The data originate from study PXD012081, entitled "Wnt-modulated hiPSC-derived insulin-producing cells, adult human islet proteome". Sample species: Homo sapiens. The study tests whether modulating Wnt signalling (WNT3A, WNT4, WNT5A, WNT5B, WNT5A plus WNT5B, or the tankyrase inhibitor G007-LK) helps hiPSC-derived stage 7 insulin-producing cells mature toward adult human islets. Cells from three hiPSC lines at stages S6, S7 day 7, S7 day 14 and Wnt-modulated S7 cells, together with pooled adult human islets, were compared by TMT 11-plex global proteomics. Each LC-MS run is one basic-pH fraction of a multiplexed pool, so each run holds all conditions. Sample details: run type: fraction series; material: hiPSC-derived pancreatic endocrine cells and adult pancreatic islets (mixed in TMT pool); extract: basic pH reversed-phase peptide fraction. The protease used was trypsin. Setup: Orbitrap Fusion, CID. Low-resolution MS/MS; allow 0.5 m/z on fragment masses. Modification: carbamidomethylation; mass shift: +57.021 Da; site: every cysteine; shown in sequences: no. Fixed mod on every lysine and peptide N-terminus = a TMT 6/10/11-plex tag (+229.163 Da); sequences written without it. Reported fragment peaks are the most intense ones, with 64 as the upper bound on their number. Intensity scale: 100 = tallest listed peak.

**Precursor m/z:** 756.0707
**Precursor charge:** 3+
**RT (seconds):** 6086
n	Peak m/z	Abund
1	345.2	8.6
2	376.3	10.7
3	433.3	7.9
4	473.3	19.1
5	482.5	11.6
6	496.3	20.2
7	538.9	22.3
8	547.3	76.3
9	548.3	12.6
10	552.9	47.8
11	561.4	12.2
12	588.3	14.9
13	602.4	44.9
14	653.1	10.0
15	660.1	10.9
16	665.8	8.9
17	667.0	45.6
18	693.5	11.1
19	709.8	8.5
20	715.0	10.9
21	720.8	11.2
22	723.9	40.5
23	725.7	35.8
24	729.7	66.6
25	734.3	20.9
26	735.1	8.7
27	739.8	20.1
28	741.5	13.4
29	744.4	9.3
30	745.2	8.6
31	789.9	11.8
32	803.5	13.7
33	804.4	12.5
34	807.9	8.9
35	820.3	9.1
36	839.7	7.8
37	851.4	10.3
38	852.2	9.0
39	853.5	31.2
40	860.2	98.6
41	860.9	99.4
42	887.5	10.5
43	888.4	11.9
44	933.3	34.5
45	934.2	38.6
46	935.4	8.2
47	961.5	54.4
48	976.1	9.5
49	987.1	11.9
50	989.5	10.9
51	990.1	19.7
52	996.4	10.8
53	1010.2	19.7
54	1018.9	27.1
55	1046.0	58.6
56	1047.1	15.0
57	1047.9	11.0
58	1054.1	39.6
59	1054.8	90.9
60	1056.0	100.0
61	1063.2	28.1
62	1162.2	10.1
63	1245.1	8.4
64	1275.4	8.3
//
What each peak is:
y5+: 660.1
y6+ +C: 820.3
y7+ +N: 934.2
y8+ +E: 1063.2
y9+ +V: 1162.2
y10+ +L: 1275.4
y12++ +SK: 860.9
y14++ +SD: 961.5
b1+ +D: 345.2
b3+ +SD: 547.3
b5++ +SK: 496.3
b6++ +L: 552.9
b7++ +V: 602.4
b8++ +E: 667.0
b9++ +N: 723.9
b11++ +CV: 853.5
b12++ +C: 933.3
b13++ +L: 990.1
b3+ isotope: 548.3
y7+ isotope: 935.4
Putative IDs:
1) DSDSKLVENCVCLLR | 99%
Modifications: only the fixed ones
Elemental formula: C89[13C]8H166N24[15N]2O31S2
Explained intensity: 41%
Source protein: Catenin delta-1 (CTNND1, O60716)
Neutral mass: 2265.190 Da
Residues the ladder does not order: S2-D3, S4-K5, L14-R15